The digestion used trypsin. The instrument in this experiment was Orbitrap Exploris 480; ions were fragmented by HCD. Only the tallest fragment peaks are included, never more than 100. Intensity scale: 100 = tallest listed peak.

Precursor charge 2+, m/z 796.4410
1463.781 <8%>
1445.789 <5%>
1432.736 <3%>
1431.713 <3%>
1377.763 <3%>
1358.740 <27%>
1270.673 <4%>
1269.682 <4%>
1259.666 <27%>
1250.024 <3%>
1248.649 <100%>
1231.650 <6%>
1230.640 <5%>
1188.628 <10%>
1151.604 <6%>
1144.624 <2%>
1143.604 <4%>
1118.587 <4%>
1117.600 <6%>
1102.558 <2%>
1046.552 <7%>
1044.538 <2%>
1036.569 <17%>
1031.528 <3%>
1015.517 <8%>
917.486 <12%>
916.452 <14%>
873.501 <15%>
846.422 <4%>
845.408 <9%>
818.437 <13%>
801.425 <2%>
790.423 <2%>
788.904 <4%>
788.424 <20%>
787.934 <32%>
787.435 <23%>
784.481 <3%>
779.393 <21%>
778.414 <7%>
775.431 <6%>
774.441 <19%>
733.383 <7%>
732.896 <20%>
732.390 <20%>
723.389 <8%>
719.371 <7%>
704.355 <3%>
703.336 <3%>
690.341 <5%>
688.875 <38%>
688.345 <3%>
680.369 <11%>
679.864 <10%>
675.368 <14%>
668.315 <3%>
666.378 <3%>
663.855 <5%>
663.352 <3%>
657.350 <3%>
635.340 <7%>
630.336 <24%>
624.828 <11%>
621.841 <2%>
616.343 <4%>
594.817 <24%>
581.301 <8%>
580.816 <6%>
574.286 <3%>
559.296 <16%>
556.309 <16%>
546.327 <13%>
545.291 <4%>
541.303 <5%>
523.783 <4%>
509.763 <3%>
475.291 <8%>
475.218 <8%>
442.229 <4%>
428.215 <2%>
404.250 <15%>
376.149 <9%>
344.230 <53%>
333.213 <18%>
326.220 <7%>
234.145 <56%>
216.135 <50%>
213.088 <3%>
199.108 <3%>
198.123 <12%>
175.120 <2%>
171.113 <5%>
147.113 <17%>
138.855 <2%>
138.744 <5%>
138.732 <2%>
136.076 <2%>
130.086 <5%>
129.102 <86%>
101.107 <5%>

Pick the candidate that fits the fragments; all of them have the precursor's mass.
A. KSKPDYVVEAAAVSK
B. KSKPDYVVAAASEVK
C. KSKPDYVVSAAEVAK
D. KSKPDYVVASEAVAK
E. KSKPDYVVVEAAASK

A; KSKPDYVVEAAAVSK.

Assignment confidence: 0.99
Assignments:
101.107: a1
129.102: y1-H2O
130.086: y1-NH3
136.076: immonium Y
147.113: y1
171.113: internal-AV
198.123: b2-H2O
199.108: b2-NH3
213.088: internal-PD
216.135: b2
234.145: y2
326.220: b3-H2O
333.213: y3
344.230: b3
376.149: internal-PDY
404.250: y4
428.215: internal-SKPD
475.218: internal-PDYV
475.291: y5
523.783: b9++
546.327: y6
556.309: b5
559.296: b10++
574.286: internal-PDYVV
594.817: b11++
624.828: y12++
630.336: b12++
675.368: y7
679.864: b13++
680.369: y13-NH3++
688.875: y13++
719.371: b6
723.389: b14++
732.390: y14++
732.896: y14++ M+1
774.441: y8
787.435: precursor-H2O++
787.934: precursor-NH3++
818.437: b7
873.501: y9
1036.569: y10
1046.552: b9
1117.600: b10
1151.604: y11
1188.628: b11
1230.640: y12-H2O
1231.650: y12-H2O M+1
1248.649: y12
1259.666: b12
1358.740: b13
1463.781: y14